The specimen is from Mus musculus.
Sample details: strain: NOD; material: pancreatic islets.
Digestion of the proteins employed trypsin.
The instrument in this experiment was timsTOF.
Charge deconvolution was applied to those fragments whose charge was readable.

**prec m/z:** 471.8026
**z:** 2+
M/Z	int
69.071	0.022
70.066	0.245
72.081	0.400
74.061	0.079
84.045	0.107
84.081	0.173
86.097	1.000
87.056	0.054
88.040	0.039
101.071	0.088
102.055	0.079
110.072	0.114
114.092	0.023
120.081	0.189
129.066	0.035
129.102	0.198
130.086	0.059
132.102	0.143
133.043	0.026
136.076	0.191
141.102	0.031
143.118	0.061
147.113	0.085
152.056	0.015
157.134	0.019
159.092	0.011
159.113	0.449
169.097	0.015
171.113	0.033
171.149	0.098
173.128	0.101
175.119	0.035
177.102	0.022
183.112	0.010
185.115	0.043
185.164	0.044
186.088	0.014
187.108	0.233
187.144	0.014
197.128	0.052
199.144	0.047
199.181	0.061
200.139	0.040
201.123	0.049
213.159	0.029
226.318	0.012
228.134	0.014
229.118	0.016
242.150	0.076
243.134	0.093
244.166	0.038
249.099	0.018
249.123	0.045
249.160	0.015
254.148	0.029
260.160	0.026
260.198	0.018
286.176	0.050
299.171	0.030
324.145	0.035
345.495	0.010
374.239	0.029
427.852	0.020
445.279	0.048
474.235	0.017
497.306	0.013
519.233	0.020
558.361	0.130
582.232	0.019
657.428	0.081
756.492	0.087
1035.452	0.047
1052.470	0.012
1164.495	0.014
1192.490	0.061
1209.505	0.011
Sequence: SVVVLANIK [99%]
PTMs: none | Calculated monoisotopic mass: 941.5910 Da | Backbone bonds with an ion: 7 of 8 | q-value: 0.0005
Annotation:
| m/z | ion |
|---|---|
| 72.081 | immonium V |
| 84.081 | immonium K-NH3 |
| 86.097 | immonium L/I |
| 87.056 | immonium N |
| 129.102 | y1-H2O |
| 130.086 | y1-NH3 |
| 147.113 | y1 |
| 159.113 | a2 |
| 169.097 | b2-H2O |
| 171.149 | internal-VV-CO |
| 185.164 | internal-VL-CO |
| 186.088 | internal-AN |
| 187.108 | b2 |
| 199.144 | internal-VV |
| 200.139 | internal-NI-CO |
| 213.159 | internal-VL |
| 228.134 | internal-NI |
| 260.198 | y2 |
| 286.176 | b3 |
| 299.171 | internal-LAN |
| 374.239 | y3 |
| 445.279 | y4 |
| 558.361 | y5 |
| 657.428 | y6 |
| 756.492 | y7 |